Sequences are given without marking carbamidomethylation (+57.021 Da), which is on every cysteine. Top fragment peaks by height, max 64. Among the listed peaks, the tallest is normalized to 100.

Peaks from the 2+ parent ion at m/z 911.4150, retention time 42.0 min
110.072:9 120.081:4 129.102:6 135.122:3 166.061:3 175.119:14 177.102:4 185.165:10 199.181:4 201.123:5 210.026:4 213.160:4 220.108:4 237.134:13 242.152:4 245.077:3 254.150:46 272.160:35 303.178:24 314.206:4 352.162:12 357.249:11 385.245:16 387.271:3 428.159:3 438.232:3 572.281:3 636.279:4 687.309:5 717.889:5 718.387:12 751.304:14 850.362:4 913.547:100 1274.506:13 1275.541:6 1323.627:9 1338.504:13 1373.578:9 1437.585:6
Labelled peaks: 175.119 = y1, 254.150 = b3-H2O, 272.160 = b3, 303.178 = y2, 314.206 = internal SLL, 357.249 = a4, 385.245 = b4, 572.281 = y5-CH4SO, 636.279 = y5, 687.309 = y6-CH4SO, 751.304 = y6, 850.362 = y7, 1274.506 = y11-CH4SO, 1338.504 = y11, 1373.578 = y12-CH4SO, 1437.585 = y12
Possible identities:
1. ASLLVDEEDVDAM(ox)DQR	secure
Precursor mass error: +3.1 ppm
Intensity explained: 49%
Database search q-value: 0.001
Source protein: Nuclear pore complex protein Nup98-Nup96 (Nup98, Q6PFD9)
Location: 996-1011
Neutral mass: 1820.815 Da
Residues the ladder does not order: A1-L3, D6-D9, A12-D14

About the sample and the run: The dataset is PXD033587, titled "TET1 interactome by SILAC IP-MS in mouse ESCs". The sample comes from Mus musculus. FLAG immunoprecipitation, SDS elution, SDS-PAGE with 5-7 gel slices per lane, trypsin digestion; nano reverse-phase C18 LC, LTQ-Orbitrap Velos with CID; SILAC light versus heavy (Lys6 or Lys8/Arg10) label swap. Proteins were digested with trypsin. Tandem mass spectra were obtained on LTQ Orbitrap Velos by means of HCD fragmentation.